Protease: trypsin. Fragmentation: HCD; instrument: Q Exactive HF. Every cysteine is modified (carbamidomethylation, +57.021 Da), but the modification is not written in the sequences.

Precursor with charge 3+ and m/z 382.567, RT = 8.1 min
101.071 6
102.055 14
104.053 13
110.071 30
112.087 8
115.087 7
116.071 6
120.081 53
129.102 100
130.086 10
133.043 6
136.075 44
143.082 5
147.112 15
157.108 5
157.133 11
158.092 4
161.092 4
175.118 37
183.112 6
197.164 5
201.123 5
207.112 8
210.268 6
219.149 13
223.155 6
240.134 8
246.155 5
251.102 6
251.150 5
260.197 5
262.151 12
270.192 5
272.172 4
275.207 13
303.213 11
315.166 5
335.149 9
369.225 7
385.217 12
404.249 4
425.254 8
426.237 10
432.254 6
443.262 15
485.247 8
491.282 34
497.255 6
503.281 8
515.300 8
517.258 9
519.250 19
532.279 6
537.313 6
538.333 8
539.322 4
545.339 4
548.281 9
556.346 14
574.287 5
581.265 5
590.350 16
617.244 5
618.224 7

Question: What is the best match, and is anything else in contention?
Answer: KLNSLVSEKK (near certain, 99%)

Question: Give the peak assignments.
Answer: 147.11 is y1; 275.21 is y2; 404.25 is y3; 491.28 is y4; 590.35 is y5; 443.26 is b4; 556.35 is b5; 129.10 is y1-H2O; 130.09 is y1-NH3; 425.25 is b4-H2O; 426.24 is b4-NH3; 538.33 is b5-H2O; 539.32 is b5-NH3; 102.06 is immonium E